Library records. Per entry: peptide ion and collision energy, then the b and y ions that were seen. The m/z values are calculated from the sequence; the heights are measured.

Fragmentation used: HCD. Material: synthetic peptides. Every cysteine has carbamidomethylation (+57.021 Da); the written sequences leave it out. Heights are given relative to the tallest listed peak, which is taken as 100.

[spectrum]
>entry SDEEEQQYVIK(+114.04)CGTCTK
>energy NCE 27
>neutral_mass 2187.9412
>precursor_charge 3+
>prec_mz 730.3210
#,m/e,rel_int,label
1,147.113,11,y1
2,203.066,62,b2
3,248.160,7,y2
4,332.109,29,b3
5,408.191,10,y3
6,461.151,16,b4
7,484.718,62,y7²⁺
8,509.239,7,y4
9,541.260,60,y8²⁺
10,566.260,40,y5
11,590.194,9,b5
12,590.794,14,y9²⁺
13,672.326,13,y10²⁺
14,726.291,100,y6
15,732.336,6,b11²⁺
16,736.355,10,y11²⁺
17,846.311,9,b7
18,864.906,24,y13²⁺
19,929.427,24,y14²⁺
20,968.429,75,y7
21,993.948,17,y15²⁺
22,1009.375,17,b8
23,1081.513,58,y8
24,1108.443,12,b9
25,1180.581,27,y9
26,1343.645,16,y10
27,1471.703,6,y11

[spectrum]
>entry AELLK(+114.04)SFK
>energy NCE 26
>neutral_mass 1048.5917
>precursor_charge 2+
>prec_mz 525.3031
#,m/e,rel_int,label
1,147.113,9,y1
2,201.087,87,b2
3,294.181,8,y2
4,314.171,43,b3
5,368.721,2,y5²⁺
6,381.213,28,y3
7,425.263,49,y6²⁺
8,427.255,7,b4
9,489.785,7,y7²⁺
10,623.351,63,y4
11,669.393,8,b5
12,736.435,71,y5
13,756.425,3,b6
14,849.519,100,y6
15,903.493,3,b7
16,978.562,4,y7

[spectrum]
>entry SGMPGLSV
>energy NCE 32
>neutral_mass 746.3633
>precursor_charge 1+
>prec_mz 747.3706
#,m/e,rel_int,label
1,205.118,6,y2
2,276.101,4,b3
3,318.202,4,y3
4,373.154,2,b4
5,375.224,1,y4
6,430.175,6,b5
7,472.277,100,y5
8,543.260,10,b6
9,603.317,4,y6
10,630.292,2,b7

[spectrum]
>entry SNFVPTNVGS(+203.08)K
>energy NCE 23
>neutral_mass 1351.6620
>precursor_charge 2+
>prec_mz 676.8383
#,m/e,rel_int,label
1,202.082,30,b2
2,349.151,90,b3
3,448.219,41,b4
4,453.232,3,y7²⁺
5,502.767,1,y8²⁺
6,859.431,2,b8
7,905.457,100,y7
8,1004.526,16,y8
9,1151.594,6,y9

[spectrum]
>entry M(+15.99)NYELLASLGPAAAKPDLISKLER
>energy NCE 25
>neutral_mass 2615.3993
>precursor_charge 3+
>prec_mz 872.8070
#,m/e,rel_int,label
1,175.119,7,y1
2,262.086,60,b2
3,417.246,2,y3
4,425.149,48,b3
5,535.814,2,y9²⁺
6,554.192,40,b4
7,599.861,7,y10²⁺
8,632.373,5,y5
9,635.380,4,y11²⁺
10,667.276,27,b5
11,670.898,2,y12²⁺
12,745.457,2,y6
13,754.943,21,y14²⁺
14,780.360,17,b6
15,783.454,65,y15²⁺
16,839.996,25,y16²⁺
17,858.541,5,y7
18,883.512,55,y17²⁺
19,919.031,100,y18²⁺
20,938.429,6,b8
21,975.573,71,y19²⁺
22,1032.115,42,y20²⁺
23,1051.513,4,b9
24,1070.620,33,y9
25,1096.636,38,y21²⁺
26,1108.534,4,b10
27,1178.168,18,y22²⁺
28,1198.715,5,y10
29,1235.189,2,y23²⁺
30,1269.753,6,y11
31,1340.790,2,y12
32,1508.880,2,y14

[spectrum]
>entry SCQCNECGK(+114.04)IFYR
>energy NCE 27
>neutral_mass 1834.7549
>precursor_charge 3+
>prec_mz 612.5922
#,m/e,rel_int,label
1,175.119,28,y1
2,248.070,71,b2
3,338.182,32,y2
4,376.129,10,b3
5,420.740,11,y5²⁺
6,449.251,8,y6²⁺
7,485.251,98,y3
8,529.266,25,y7²⁺
9,593.787,14,y8²⁺
10,598.335,100,y4
11,650.809,16,y9²⁺
12,730.824,57,y10²⁺
13,779.245,12,b6
14,794.853,39,y11²⁺
15,840.473,11,y5
16,897.494,52,y6
17,1057.525,37,y7
18,1186.567,12,y8

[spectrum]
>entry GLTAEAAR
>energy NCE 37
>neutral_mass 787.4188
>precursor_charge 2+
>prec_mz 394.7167
#,m/e,rel_int,label
1,171.113,36,b2
2,175.119,100,y1
3,246.156,13,y2
4,272.160,6,b3
5,317.193,76,y3
6,446.236,92,y4
7,517.273,78,y5
8,618.321,74,y6

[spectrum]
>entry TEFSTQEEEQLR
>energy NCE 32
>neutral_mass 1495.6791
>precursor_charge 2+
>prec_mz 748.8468
#,m/e,rel_int,label
1,175.119,23,y1
2,231.098,100,b2
3,288.203,16,y2
4,378.166,19,b3
5,416.262,11,y3
6,545.304,22,y4
7,674.347,39,y5
8,803.389,56,y6
9,931.448,38,y7
10,1032.496,44,y8
11,1119.528,77,y9
12,1266.596,42,y10

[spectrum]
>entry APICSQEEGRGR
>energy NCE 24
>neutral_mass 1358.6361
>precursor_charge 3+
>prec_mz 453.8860
#,m/e,rel_int,label
1,169.097,14,b2
2,223.135,6,y4²⁺
3,282.181,4,b3
4,287.656,4,y5²⁺
5,416.207,2,y7²⁺
6,442.212,2,b4
7,459.723,22,y8²⁺
8,539.738,98,y9²⁺
9,596.280,100,y10²⁺
10,644.807,29,y11²⁺